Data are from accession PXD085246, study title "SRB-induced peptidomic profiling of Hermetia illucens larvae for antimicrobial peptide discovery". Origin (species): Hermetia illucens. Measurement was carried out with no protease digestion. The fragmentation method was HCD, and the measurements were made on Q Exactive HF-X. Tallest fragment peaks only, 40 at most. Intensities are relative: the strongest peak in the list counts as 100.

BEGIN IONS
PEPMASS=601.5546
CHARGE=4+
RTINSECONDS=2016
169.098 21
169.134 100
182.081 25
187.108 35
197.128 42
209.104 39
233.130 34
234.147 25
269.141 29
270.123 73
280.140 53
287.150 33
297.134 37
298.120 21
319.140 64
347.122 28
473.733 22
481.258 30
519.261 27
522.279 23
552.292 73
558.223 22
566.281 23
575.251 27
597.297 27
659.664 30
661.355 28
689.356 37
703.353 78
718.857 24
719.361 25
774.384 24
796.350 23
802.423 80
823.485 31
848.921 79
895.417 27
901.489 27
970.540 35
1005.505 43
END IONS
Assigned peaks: 182.081 is y1 | 319.140 is y2 | 575.251 is y4 | 703.353 is y5 | 802.423 is y6 | 901.489 is y7 | 597.297 is y9++ | 718.857 is y11++ | 848.921 is y13++ | 566.281 is y13+++ | 558.223 is y4-NH3 | 297.134 is b2-H2O | 298.120 is b2-NH3 | 481.258 is b4-H2O | 552.292 is b5-H2O | 689.356 is b6-H2O | 287.150 is a2 | 209.104 is AH internal | 280.140 is AAH internal | 522.279 is KQQH internal | 796.350 is PYKDEY internal | 719.361 is y11++ 13C
Best candidate: QWIAAHPYKDEYVVKQQHY
Posterior probability: 99%
Calculated monoisotopic mass: 2402.1808 Da | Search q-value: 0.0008 | Protein: Pupal cuticle protein Edg-78E (HERILL_LOCUS13157, A0A7R8V1W0) | Protein positions: 113-131 | Measured neutral mass: 2402.189 Da | Order taken from the database: Q1-H6, P7-Y8, K9-D10, E11-Y12